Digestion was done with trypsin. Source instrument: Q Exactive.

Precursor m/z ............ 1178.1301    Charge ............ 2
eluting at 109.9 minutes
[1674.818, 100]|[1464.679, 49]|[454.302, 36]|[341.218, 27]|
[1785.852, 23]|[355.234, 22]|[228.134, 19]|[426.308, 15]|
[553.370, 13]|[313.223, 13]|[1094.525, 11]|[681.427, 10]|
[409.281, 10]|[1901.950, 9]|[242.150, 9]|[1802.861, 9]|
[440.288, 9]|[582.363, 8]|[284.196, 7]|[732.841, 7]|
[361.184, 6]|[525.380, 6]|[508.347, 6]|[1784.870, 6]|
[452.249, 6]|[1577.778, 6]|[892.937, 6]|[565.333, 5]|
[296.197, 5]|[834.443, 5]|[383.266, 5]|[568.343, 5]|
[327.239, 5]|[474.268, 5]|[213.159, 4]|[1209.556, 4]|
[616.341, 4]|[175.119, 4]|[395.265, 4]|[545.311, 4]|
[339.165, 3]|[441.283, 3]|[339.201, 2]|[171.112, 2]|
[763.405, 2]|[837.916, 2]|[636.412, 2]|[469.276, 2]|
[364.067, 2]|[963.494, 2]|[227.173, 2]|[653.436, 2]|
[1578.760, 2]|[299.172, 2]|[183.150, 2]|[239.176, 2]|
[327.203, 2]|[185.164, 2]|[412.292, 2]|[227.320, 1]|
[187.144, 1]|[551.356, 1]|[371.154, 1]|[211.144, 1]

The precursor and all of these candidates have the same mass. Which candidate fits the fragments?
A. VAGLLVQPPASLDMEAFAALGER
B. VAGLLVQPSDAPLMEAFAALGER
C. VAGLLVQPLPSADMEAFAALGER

It is C, VAGLLVQPLPSADMEAFAALGER.

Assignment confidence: probable, 90%
Ions assigned:
1674.818,y16
1464.679,y14
454.302,b5
341.218,b4
1785.852,y17-17
355.234,int(AGLL)
228.134,b3
426.308,a5
553.370,b6
313.223,a4
1094.525,y10
681.427,b7
1901.950,y18
242.150,int(AGL)
1802.861,y17
284.196,int(GLL)
732.841,y14^2+
361.184,y3
525.380,a6
1784.870,y17-18
1577.778,y15
892.937,y17-18^2+
834.443,y8
383.266,int(GLLV)
474.268,y4
213.159,int(LV)
1209.556,y11
616.341,y6
175.119,y1
545.311,y5
339.201,int(QPL)
171.112,b2
763.405,y7
837.916,y16^2+
963.494,y9
227.173,int(LL)
653.436,a7
183.150,int(PL-28)
185.164,int(LV-28)
371.154,int(PSAD)
211.144,int(PL)